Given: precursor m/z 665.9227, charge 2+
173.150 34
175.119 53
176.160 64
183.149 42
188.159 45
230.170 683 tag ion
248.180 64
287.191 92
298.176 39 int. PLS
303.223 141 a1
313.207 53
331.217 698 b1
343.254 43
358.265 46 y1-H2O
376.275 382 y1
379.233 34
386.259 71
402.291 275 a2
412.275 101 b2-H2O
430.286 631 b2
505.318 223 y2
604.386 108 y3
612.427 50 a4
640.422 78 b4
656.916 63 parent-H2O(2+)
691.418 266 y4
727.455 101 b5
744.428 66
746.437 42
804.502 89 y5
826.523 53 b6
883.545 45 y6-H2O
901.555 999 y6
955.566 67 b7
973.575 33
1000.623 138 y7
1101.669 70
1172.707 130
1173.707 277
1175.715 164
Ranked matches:
* [+229.1629]-TVPLSVEK[+229.1629] (prob. 99%)
Precursor mass error: +2.6 ppm
Share of listed intensity explained: 79%
Bond coverage: 7 of 7
Protein: Thioredoxin reductase 1, mitochondrial (Trxr1, P91938)
Residues: 353-360
Taxon: Drosophila melanogaster
Observed mass: 1329.831 Da
Order not shown by the fragments: none

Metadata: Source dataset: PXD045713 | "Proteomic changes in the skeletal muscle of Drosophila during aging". Material from Drosophila melanogaster was analysed. Recorded for this sample: run type: fraction series; strain: w1118; material: thorax (skeletal muscle), male; mixed conditions: age 1 week and 8 weeks; fraction: 6. The protein sample was treated with trypsin for digestion. Measured on Orbitrap Fusion (HCD).